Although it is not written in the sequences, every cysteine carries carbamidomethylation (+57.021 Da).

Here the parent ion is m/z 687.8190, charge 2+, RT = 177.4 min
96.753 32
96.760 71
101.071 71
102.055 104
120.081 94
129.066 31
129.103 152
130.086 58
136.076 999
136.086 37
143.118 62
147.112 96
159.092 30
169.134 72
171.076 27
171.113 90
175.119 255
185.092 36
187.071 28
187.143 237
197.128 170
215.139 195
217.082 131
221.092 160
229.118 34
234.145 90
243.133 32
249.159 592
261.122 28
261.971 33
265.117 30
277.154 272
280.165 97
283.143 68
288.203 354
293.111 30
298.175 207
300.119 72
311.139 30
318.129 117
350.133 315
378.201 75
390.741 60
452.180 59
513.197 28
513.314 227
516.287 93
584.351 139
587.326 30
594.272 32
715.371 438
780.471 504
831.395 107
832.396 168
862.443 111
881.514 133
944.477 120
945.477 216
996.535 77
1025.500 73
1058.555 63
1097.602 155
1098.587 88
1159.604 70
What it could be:
  YGEYFPGTGDIR	99%
Mods: none
Calculated mass: 1373.6252 Da
Matched intensity: 34%
Protein match: Histone deacetylase domain-containing protein (TRIADDRAFT_64072, B3S2E2)
Protein positions: 172-183
Residues the ladder does not order: Y1-G2, P6-D10
Peak assignments: 175.119 y1, 288.203 y2, 715.371 y7, 862.443 y8, 1025.500 y9, 221.092 b2, 350.133 b3, 513.197 b4, 102.055 imm(E), 120.081 imm(F), 136.076 imm(Y)
Likely co-fragmented peptide: YLTDTPVAPLQR/2 at m/z 687.37, with 277.154 b2, 378.201 b3, 513.314 y4, 584.351 y5, 594.272 b5, 780.471 y7, 881.514 y8

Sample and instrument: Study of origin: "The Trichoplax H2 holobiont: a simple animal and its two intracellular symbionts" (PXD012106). The origin of the sample is Trichoplax sp. H2. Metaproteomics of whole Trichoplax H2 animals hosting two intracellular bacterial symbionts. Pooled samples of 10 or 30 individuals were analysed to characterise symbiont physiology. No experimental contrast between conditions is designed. Sample conditions: material: whole animals. The sample was digested using trypsin. Data were collected with HCD fragmentation on Q Exactive.